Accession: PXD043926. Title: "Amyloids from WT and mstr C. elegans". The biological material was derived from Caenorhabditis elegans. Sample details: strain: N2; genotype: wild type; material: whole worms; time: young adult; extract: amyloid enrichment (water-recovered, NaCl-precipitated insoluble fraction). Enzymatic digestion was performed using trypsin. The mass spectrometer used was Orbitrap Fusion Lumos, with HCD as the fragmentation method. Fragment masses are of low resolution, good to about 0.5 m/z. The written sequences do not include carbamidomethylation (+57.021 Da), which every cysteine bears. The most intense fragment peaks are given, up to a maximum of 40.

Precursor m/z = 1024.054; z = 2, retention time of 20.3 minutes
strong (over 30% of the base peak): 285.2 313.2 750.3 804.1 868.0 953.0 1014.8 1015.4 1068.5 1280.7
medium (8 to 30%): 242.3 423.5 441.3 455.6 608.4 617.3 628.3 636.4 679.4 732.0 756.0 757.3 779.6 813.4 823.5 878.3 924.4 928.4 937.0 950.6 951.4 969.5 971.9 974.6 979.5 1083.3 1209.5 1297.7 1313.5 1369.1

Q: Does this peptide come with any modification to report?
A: No reportable modification.

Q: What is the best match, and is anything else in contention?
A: AAGLKPTQAMVTKAAGQEFK
Probability: 99%
Not ruled out: none

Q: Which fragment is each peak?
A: 608.4 [y5], 679.4 [y6], 750.3 [y7], 878.3 [y8], 979.5 [y9], 1209.5 [y11], 1280.7 [y12], 804.1 [y15²⁺], 868.0 [y16²⁺], 924.4 [y17²⁺], 953.0 [y18²⁺], 313.2 [b4], 441.3 [b5], 969.5 [b10], 1068.5 [b11], 1297.7 [b13], 951.4 [b10-H2O], 285.2 [a4], 423.5 [y3 or b5-H2O], 1015.4 [prec-H2O²⁺]

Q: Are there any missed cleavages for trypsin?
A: After K13; 1 in total.

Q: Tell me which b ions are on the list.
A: b4, b5, b10, b11 and b13.

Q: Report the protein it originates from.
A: Myosin, essential light chain (mlc-3, P53014), residues 35 to 54.

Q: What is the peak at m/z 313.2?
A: That's b4 at m/z 313.2, in other words the first 4 residues (AAGL), charge 1+.